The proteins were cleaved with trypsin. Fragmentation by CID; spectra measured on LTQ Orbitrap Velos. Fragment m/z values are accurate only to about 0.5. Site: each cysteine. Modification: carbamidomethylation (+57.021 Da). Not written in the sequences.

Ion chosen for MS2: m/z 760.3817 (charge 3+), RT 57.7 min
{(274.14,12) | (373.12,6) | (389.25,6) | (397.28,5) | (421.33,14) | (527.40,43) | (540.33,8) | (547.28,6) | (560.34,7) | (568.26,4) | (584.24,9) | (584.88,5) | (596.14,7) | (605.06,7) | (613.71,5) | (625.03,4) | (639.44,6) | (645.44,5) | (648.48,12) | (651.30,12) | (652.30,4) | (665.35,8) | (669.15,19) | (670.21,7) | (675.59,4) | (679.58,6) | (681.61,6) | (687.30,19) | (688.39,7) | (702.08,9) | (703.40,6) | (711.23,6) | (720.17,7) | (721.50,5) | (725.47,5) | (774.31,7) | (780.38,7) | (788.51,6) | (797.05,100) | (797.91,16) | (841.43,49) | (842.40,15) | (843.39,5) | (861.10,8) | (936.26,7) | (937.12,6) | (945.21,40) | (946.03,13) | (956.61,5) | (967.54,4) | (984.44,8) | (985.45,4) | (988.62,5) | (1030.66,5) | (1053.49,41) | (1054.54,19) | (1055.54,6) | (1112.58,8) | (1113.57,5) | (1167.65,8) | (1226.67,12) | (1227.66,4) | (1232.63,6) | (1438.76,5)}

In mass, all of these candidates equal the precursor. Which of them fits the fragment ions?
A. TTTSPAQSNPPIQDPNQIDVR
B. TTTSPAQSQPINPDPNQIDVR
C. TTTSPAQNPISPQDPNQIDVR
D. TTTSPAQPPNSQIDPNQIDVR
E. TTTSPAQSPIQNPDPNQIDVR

Chosen: E (TTTSPAQSPIQNPDPNQIDVR).

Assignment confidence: very high
Marked peaks:
274.14 → y2
373.12 → b4-H2O
389.25 → y3
421.33 → y7²⁺
527.40 → y9²⁺
584.24 → y10²⁺
613.71 → b12²⁺
648.48 → y11²⁺
687.30 → b7
688.39 → b7 iso1
774.31 → b8
797.05 → y14²⁺
841.43 → y7
842.40 → y7 iso1
861.10 → y15²⁺
945.21 → y17²⁺
984.44 → b10
985.45 → b10 iso1
988.62 → y18²⁺
1053.49 → y9
1054.54 → y9 iso1
1112.58 → b11
1113.57 → b11 iso1
1167.65 → y10
1226.67 → b12
1227.66 → b12 iso1
1438.76 → b14